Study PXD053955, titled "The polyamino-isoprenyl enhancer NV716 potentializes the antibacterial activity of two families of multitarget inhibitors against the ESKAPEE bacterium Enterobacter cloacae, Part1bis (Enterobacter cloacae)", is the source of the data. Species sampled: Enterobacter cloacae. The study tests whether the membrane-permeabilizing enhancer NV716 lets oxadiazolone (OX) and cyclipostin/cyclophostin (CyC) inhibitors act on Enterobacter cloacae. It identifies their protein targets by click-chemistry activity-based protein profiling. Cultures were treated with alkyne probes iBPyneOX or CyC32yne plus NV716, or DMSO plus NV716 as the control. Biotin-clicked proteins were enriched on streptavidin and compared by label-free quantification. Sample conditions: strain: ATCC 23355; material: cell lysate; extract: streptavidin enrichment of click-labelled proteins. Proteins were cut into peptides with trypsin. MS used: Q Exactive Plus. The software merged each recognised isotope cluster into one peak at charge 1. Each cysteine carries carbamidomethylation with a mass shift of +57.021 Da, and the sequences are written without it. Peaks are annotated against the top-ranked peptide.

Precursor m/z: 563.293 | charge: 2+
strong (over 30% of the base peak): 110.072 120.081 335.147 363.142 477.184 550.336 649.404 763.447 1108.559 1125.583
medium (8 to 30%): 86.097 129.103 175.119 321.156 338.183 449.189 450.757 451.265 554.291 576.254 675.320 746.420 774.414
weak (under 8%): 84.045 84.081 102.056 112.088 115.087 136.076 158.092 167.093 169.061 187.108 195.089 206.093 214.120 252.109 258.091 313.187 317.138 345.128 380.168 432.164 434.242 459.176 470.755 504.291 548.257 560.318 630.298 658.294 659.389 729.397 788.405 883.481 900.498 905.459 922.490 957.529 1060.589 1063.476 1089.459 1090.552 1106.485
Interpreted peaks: 86.097 Imm-L/I | 110.072 Imm-H | 112.088 Imm-R-NH3 | 136.076 Imm-Y | 158.092 y1-NH3 | 167.093 int GH-CO | 169.061 b2 | 175.119 y1 | 195.089 int GH | 214.120 int NV | 252.109 int HN | 313.187 int NVV | 321.156 y2-NH3 | 335.147 a4 | 338.183 y2 | 345.128 b4-H2O | 363.142 b4 | 434.242 y3-NH3 | 449.189 a5 | 450.757 y7^2 | 451.265 y3 | 459.176 b5-H2O | 470.755 y8-NH3^2 | 477.184 b5 | 548.257 a6 | 550.336 y4 | 554.291 precursor-H2O^2 | 576.254 b6 | 649.404 y5 | 658.294 b7-NH3 | 675.320 b7 | 746.420 y6-NH3 | 763.447 y6 | 788.405 b8 | 883.481 y7-NH3 | 900.498 y7 | 957.529 y8 | 1125.583 precursor
Sequence: AN[Ammonia-loss]GHNVVIYR, probability 70%
Precursor neutral mass: 1124.571 Da